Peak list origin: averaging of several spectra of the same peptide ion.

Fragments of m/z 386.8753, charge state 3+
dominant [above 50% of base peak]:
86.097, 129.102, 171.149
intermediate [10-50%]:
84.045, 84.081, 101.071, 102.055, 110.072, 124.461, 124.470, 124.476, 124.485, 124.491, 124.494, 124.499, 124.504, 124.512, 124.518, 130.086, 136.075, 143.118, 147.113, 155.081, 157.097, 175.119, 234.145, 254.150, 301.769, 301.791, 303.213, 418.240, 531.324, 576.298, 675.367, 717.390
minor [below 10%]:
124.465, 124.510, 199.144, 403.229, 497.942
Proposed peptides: no confident match

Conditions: Material from Escherichia coli was analysed. Ion dissociation was performed by HCD.